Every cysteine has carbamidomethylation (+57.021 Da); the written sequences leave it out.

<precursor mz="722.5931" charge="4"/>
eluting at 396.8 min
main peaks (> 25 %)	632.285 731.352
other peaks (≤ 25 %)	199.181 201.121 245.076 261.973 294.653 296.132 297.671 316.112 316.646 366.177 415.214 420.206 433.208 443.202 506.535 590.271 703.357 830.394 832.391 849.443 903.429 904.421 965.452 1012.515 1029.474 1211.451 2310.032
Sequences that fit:
1) ASHFFIEAEDAVFHQAQEVVPDEGSK	90%
PTMs: none | Chemical formula: C129H187N33O43 | Precursor mass error: -1.0 ppm | Residues whose order the peaks leave open: A1-H3, E9-E18, P21-D22, E23-K26
Labelled peaks: 632.285 -> y6 | 731.352 -> y7 | 420.206 -> y4 | 1029.474 -> b18++ | 832.391 -> b7 | 590.271 -> b5 | 316.646 -> y6++ | 443.202 -> b4 | 903.429 -> b8 | 703.357 -> b6 | 316.112 -> int AED | 366.177 -> y7++ | 296.132 -> b3 | 245.076 -> int ED | 433.208 -> int DAVF

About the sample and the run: In terms of species, the sample is from Trichoplax sp. H2. Sample conditions: material: whole animals. The enzyme used for digestion was trypsin. The instrument in this experiment was Q Exactive; ions were fragmented by HCD.